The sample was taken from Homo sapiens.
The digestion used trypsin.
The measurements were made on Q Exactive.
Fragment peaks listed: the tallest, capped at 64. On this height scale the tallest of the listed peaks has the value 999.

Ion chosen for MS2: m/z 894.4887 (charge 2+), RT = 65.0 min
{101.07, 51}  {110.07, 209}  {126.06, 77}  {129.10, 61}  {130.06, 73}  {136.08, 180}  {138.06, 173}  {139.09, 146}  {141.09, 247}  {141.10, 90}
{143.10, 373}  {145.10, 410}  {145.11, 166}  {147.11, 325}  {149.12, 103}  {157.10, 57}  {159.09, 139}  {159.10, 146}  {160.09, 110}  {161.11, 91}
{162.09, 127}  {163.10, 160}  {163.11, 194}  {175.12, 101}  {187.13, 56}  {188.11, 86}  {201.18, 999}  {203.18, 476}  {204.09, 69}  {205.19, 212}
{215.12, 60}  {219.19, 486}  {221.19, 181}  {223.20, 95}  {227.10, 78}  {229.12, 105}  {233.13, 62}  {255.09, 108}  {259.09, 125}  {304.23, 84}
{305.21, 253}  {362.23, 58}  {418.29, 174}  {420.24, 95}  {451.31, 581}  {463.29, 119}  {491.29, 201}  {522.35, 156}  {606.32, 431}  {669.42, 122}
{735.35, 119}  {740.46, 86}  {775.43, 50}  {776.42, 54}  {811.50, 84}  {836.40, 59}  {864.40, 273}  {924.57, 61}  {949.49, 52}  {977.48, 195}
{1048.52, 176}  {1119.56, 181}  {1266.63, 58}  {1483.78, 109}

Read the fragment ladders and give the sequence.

Precursor (2+) at m/z 894.4887: neutral mass 1786.963 Da.

y ions: C-terminus first, starting mass water plus a proton (19.018):
y1 451.31: +432.29 = K(+304.21)
y2 522.35: +71.04 = A
y3 669.42: +147.07 = F
y4 740.46: +71.04 = A
y5 811.50: +71.04 = A
y6 924.57: +113.07 = L/I
Step from the final y ion to the whole peptide (MH+): 863.40 = residues left unassigned

b series, reading in from the N-terminus, initial value a proton (1.007):
b1 491.29: +490.28 = W with the terminal +304.21
b2 606.32: +115.03 = D
b3 735.35: +129.03 = E
b4 864.40: +129.05 = E
b5 977.48: +113.08 = L/I
b6 1048.52: +71.04 = A
b7 1119.56: +71.04 = A
b8 1266.63: +147.07 = F
The whole peptide (MH+ - H2O) lies 503.33 above the last b ion, matching maybe A + K(+304.21); order not shown

The match is (+304.21)-WDEELAAFAK(+304.21) (calculated mass 1786.972 Da). The steps do not tell L from I, so the letters chosen there are not shown by the ladders.

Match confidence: 99%
Assigned peaks:
451.31 y1
522.35 y2
669.42 y3
740.46 y4
811.50 y5
924.57 y6
491.29 b1
606.32 b2
735.35 b3
864.40 b4
977.48 b5
1048.52 b6
1119.56 b7
1266.63 b8
463.29 a1
836.40 a4
949.49 a5
159.09 immonium W
305.21 tag ion